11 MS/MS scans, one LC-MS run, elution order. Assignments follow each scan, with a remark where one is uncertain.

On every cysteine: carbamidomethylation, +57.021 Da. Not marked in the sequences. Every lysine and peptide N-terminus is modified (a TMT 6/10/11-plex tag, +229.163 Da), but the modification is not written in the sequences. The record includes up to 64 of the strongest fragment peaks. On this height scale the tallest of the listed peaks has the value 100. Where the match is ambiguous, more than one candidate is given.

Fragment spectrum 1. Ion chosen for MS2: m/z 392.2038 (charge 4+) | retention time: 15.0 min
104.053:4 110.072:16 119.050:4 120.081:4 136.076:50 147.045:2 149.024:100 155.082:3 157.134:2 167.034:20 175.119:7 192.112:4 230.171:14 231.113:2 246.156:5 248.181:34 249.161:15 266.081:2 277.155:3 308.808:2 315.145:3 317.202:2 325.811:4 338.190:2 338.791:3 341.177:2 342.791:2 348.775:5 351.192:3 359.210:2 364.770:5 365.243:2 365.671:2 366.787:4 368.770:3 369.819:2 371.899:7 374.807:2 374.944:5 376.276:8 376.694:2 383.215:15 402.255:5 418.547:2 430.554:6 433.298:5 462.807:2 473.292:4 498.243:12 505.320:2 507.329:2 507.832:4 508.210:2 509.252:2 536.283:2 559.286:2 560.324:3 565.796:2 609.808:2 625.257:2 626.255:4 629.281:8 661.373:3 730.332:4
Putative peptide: YLATASTMDHAR, confident
Theoretical neutral mass: 1564.7871 Da
Protein's organism: Mus musculus
Peak labels:
175.119  y1
246.156  y2
383.215  y3
192.112  y3²⁺
498.243  y4
629.281  y5
315.145  y5²⁺
730.332  y6
365.671  y6²⁺
365.243  a1
104.053  imm M
110.072  imm H
136.076  imm Y
230.171  intact tag

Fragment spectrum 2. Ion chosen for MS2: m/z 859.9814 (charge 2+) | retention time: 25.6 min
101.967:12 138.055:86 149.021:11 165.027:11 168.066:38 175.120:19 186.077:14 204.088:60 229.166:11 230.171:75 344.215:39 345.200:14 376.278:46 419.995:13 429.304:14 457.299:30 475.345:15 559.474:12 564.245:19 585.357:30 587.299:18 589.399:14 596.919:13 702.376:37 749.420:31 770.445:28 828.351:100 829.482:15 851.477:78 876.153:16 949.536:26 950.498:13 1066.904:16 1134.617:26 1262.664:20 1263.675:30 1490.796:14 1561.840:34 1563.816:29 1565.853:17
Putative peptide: NLQGQTVCNVK, confident
Theoretical neutral mass: 1717.9551 Da
Protein's organism: Mus musculus
Peak labels:
376.278  y1
475.345  y2
749.420  y4
949.536  y6
1134.617  y8
1262.664  y9
344.215  b1
457.299  b2
585.357  b3
770.445  b5
429.304  a2
851.477  precursor-NH3²⁺
230.171  intact tag
1263.675  y9 13C

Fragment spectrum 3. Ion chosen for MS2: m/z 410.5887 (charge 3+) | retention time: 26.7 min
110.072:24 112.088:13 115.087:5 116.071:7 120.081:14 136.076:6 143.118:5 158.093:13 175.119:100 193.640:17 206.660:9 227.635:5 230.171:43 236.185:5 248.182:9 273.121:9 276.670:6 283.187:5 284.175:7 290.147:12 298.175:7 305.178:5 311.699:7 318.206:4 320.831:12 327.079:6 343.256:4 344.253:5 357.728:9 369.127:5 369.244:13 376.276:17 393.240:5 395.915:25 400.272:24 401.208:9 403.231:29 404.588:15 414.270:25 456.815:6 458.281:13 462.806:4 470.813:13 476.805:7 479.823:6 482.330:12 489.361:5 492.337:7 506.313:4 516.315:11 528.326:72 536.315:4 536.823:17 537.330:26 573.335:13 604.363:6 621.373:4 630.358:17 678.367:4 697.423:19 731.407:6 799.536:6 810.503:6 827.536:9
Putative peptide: RLTGGLLDR, confident
Theoretical neutral mass: 1228.7455 Da
Protein's organism: Mus musculus
Peak labels:
175.119  y1
290.147  y2
403.231  y3
516.315  y4
573.335  y5
630.358  y6
731.407  y7
193.640  b1²⁺
357.728  b5²⁺
827.536  b6
414.270  b6²⁺
470.813  b7²⁺
528.326  b8²⁺
158.093  y1-NH3
273.121  y2-NH3
482.330  b2-NH3
697.423  b5-NH3
810.503  b6-NH3
799.536  a6
404.588  precursor-H2O³⁺
112.088  imm R-NH3
230.171  intact tag

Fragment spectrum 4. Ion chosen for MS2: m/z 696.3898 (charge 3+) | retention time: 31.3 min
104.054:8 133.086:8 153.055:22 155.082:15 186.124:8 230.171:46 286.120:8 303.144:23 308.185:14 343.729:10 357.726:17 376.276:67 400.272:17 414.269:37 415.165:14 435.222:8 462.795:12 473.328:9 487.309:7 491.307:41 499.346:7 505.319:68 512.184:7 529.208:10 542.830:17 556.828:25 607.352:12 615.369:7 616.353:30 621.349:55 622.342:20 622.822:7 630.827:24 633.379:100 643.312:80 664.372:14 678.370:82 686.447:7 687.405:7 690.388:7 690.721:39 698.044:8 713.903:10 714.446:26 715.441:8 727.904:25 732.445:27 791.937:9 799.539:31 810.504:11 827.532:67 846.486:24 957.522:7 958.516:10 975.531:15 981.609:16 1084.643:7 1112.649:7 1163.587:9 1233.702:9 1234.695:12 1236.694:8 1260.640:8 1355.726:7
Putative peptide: RVASALPGMENVQEK, confident
Theoretical neutral mass: 2086.1611 Da
Protein's organism: Mus musculus
Peak labels:
376.276  y1
505.319  y2
633.379  y3
732.445  y4
846.486  y5
975.531  y6
1163.587  y8
1260.640  y9
630.827  y9²⁺
714.446  b5
357.726  b5²⁺
827.532  b6
414.269  b6²⁺
462.795  b7²⁺
981.609  b8
491.307  b8²⁺
1112.649  b9
556.828  b9²⁺
621.349  b10²⁺
1355.726  b11
678.370  b11²⁺
727.904  b12²⁺
791.937  b13²⁺
487.309  y2-H2O
615.369  y3-H2O
616.353  y3-NH3
308.185  y3-H2O²⁺
957.522  y6-H2O
810.504  b6-NH3
686.447  a5
799.539  a6
690.388  precursor-H2O³⁺
690.721  precursor-NH3³⁺
155.082  int(PG)
286.120  int(PGM)
415.165  int(PGME)
529.208  int(PGMEN)
104.054  imm M
230.171  intact tag

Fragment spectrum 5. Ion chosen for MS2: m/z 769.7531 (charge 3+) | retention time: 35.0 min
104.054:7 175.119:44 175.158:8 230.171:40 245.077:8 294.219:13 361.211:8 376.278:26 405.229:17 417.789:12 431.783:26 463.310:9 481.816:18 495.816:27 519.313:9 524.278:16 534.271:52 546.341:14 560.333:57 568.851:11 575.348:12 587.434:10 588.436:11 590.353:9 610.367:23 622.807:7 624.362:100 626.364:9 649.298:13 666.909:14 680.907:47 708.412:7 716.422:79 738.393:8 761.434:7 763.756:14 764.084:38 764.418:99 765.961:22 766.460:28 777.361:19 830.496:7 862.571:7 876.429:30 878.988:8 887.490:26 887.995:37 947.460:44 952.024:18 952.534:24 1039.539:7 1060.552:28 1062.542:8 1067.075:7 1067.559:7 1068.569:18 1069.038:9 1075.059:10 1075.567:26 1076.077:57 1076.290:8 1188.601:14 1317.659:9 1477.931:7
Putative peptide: KFQQEQLAVQDEMVR, confident
Theoretical neutral mass: 2306.2458 Da
Protein's organism: Mus musculus
Peak labels:
175.119  y1
405.229  y3
534.271  y4
649.298  y5
777.361  y6
876.429  y7
947.460  y8
1060.552  y9
1188.601  y10
1317.659  y11
587.434  b1
294.219  b1²⁺
862.571  b3
431.783  b3²⁺
495.816  b4²⁺
560.333  b5²⁺
624.362  b6²⁺
680.907  b7²⁺
716.422  b8²⁺
765.961  b9²⁺
887.490  b11²⁺
952.024  b12²⁺
1067.075  b14²⁺
878.988  b11-NH3²⁺
763.756  precursor-H2O³⁺
764.084  precursor-NH3³⁺
245.077  int(DE)
104.054  imm M
230.171  intact tag
764.418  precursor-NH3³⁺ 13C
766.460  b9²⁺ 13C
887.995  b11²⁺ 13C
952.534  b12²⁺ 13C

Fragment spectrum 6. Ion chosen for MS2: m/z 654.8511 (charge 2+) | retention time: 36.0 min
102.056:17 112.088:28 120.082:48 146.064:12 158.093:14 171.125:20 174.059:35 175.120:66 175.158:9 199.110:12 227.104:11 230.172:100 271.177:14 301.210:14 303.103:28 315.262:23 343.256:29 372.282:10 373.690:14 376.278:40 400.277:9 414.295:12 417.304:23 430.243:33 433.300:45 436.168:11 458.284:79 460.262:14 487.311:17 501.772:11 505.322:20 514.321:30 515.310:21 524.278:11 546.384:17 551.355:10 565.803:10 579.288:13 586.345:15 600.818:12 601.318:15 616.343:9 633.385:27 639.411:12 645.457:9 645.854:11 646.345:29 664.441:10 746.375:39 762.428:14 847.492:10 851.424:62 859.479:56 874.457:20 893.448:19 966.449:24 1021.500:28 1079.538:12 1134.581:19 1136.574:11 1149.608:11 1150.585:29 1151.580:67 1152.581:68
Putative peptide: LDQCFQLR, confident
Theoretical neutral mass: 1307.6859 Da
Peak labels:
175.120  y1
851.424  y6
966.449  y7
343.256  b1
458.284  b2
586.345  b3
746.375  b4
893.448  b5
1021.500  b6
1134.581  b7
158.093  y1-NH3
271.177  y2-NH3
315.262  a1
645.854  precursor-H2O²⁺
646.345  precursor-NH3²⁺
436.168  int(QCF)
112.088  imm R-NH3
120.082  imm F
230.172  intact tag

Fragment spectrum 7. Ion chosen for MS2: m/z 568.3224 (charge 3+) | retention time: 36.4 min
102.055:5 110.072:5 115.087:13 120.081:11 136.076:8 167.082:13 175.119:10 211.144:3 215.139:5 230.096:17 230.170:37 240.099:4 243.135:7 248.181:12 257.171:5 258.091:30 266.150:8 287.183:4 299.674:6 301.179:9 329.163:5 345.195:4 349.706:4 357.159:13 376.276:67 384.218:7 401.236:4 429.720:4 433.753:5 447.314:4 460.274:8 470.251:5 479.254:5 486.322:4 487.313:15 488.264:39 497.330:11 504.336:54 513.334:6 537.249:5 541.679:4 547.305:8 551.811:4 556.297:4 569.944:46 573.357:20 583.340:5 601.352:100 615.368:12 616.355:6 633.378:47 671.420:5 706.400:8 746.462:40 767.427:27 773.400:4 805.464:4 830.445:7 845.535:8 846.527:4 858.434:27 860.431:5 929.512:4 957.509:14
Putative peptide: GNSLPCVLEQK, confident
Theoretical neutral mass: 1701.9489 Da
Protein's organism: Mus musculus
Peak labels:
376.276  y1
504.336  y2
633.378  y3
746.462  y4
845.535  y5
551.811  y7²⁺
401.236  b2
488.264  b3
601.352  b4
858.434  b6
957.509  b7
486.322  y2-H2O
487.313  y2-NH3
615.368  y3-H2O
616.355  y3-NH3
583.340  b4-H2O
460.274  a3
573.357  a4
830.445  a6
929.512  a7
211.144  int(LP)
215.139  int(LE-CO)
230.096  int(PC-CO)
243.135  int(LE)
258.091  int(PC)
357.159  int(PCV)
102.055  imm E
230.170  intact tag

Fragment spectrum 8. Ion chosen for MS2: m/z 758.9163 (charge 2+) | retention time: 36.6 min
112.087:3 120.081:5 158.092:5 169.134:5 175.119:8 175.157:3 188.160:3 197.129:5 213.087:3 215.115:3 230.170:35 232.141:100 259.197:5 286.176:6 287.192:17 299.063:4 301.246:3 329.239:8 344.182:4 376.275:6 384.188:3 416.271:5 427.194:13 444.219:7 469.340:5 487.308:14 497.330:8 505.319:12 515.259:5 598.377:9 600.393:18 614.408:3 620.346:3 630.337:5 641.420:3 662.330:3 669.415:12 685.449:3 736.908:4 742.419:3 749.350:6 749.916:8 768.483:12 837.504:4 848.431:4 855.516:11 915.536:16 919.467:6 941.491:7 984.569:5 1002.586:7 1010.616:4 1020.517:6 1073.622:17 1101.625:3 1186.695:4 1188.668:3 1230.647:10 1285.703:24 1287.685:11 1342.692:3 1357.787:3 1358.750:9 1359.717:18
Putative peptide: GPITAVSFAPDGR, confident
Theoretical neutral mass: 1515.8248 Da
Protein's organism: Mus musculus
Peak labels:
175.119  y1
232.141  y2
444.219  y4
515.259  y5
662.330  y6
848.431  y8
919.467  y9
1020.517  y10
1230.647  y12
287.192  b1
497.330  b3
598.377  b4
669.415  b5
768.483  b6
855.516  b7
1002.586  b8
1073.622  b9
1285.703  b11
158.092  y1-NH3
215.115  y2-NH3
427.194  y4-NH3
837.504  b7-H2O
984.569  b8-H2O
259.197  a1
469.340  a3
641.420  a5
749.916  precursor-H2O²⁺
213.087  int(PD)
286.176  int(ITA)
112.087  imm R-NH3
120.081  imm F
230.170  intact tag

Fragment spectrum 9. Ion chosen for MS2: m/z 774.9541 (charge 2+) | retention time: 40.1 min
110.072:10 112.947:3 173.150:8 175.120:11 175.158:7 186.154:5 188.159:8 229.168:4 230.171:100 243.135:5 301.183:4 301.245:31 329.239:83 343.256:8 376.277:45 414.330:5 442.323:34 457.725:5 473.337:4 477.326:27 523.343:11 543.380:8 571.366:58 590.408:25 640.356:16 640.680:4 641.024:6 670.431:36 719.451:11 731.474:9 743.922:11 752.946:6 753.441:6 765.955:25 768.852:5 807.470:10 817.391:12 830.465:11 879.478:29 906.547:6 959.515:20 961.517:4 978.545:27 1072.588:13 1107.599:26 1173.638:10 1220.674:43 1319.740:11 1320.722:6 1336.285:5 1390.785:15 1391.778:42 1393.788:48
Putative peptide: VIEVCELTK, confident
Theoretical neutral mass: 1547.8999 Da
Protein's organism: Mus musculus
Peak labels:
376.277  y1
477.326  y2
590.408  y3
719.451  y4
879.478  y5
978.545  y6
1107.599  y7
1220.674  y8
329.239  b1
442.323  b2
571.366  b3
670.431  b4
830.465  b5
959.515  b6
1072.588  b7
1173.638  b8
961.517  y6-NH3
301.245  a1
414.330  a2
765.955  precursor-H2O²⁺
243.135  int(IE)
230.171  intact tag

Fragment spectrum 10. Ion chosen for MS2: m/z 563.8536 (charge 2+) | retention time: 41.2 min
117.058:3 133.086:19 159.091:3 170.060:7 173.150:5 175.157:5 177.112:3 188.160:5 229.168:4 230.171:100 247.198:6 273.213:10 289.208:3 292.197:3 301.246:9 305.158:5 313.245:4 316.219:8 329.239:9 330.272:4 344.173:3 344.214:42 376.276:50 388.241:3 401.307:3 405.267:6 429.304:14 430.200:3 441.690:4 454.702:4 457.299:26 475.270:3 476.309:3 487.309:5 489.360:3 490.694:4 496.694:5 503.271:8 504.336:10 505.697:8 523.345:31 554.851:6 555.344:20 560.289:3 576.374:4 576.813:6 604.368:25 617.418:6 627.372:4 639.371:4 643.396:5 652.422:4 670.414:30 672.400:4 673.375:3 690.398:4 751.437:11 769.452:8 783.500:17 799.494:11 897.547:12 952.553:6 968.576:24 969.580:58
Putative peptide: NPVGPGK, possible
Peak labels:
376.276  y1
783.500  y6
344.214  b1
751.437  b6
316.219  a1
554.851  precursor-H2O²⁺
555.344  precursor-NH3²⁺
230.171  intact tag

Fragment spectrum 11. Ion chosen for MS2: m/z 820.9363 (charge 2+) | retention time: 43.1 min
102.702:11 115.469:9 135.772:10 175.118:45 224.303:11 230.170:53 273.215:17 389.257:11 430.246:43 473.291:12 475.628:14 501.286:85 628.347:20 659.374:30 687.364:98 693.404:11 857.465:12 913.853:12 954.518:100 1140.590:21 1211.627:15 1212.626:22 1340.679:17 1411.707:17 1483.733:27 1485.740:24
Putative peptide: AEAWPPAQISWR, confident
Theoretical neutral mass: 1639.8674 Da
Protein's organism: Mus musculus
Peak labels:
175.118  y1
857.465  y7
954.518  y8
1140.590  y9
1211.627  y10
1340.679  y11
430.246  b2
501.286  b3
687.364  b4
273.215  a1
473.291  a3
659.374  a4
230.170  intact tag
1212.626  y10 13C

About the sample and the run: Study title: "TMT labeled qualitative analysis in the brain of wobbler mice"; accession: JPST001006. The sample derives from Mus musculus. The sample: material: brain; tmt mix: wobbler and wild type; fraction: 12. Proteins were cut into peptides with trypsin. Tandem mass spectra were obtained on Q Exactive.